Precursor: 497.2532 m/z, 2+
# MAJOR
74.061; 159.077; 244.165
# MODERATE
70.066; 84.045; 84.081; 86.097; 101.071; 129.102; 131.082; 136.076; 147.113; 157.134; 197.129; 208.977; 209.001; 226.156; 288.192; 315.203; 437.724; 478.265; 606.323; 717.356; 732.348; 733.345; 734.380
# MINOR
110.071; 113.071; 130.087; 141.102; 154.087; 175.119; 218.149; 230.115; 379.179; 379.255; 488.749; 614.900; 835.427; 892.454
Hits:
- TGTQQYAPK [99%]
PTMs: none
Elemental formula: C43H68N12O15
Calculated mass: 992.4927 Da
Share of listed intensity explained: 75%
Backbone bonds with an ion: 8 of 8
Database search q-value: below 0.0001
Protein: Penicillin binding protein (RAM_47625, A0A9R0PB82)
Residues: 731-739
Species: Amycolatopsis mediterranei
Neutral mass: 992.492 Da
Ions assigned:
147.113  y1+
244.165  y2+
315.203  y3+
478.265  y4+
606.323  y5+
734.380  y6+
835.427  y7+
892.454  y8+
159.077  b2+
129.102  y1-H2O+
130.087  y1-NH3+
226.156  y2-H2O+
717.356  y6-NH3+
437.724  y8-H2O++
74.061  a1+
131.082  a2+
230.115  internal-TQ
70.066  Imm-P
84.045  Imm-Q-NH3
84.081  Imm-K-NH3
101.071  Imm-Q
136.076  Imm-Y

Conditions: This sample is of Amycolatopsis mediterranei S699 origin. Recorded for this sample: material: cells. For digestion, trypsin was used. The data come from Q Exactive.